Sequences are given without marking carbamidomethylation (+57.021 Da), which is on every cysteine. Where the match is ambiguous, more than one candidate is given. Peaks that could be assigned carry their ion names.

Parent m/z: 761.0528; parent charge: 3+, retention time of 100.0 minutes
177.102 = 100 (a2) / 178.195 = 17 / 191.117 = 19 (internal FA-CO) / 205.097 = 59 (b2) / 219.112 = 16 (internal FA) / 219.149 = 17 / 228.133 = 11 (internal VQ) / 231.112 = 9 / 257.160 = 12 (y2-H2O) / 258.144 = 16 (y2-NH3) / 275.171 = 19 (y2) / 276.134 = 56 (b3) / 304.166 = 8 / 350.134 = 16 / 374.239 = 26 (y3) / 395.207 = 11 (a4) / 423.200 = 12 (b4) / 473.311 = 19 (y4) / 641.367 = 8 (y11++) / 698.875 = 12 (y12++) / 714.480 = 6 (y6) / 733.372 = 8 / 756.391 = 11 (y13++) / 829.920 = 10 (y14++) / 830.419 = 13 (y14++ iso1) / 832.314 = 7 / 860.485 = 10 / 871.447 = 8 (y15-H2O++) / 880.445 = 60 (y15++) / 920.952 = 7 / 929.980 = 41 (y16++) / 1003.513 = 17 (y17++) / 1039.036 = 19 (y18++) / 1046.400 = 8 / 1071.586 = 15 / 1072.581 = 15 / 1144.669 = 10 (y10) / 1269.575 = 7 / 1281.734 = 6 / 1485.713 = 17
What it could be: {"GFAFVTFDDHDTVDKIVVQK": "99%"}
Mods: none
Elemental formula: C105H157N25O32
Monoisotopic mass: 2280.1426 Da
Error: -2.7 ppm
Matched intensity: 78%
Taxon: Homo sapiens
Measured neutral mass: 2280.137 Da
Residues whose order the peaks leave open: G1-F2, D11-D14, K15-I16, Q19-K20

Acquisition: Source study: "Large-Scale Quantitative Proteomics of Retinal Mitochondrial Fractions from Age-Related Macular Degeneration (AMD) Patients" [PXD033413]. Taxon: Homo sapiens. Conditions of this sample: material: retinal pigment epithelium, organelle-enriched fraction; clinical group: early AMD (Minnesota Grading System stage 2). Peptides were produced with trypsin as the protease. Instrument = Orbitrap Fusion Lumos.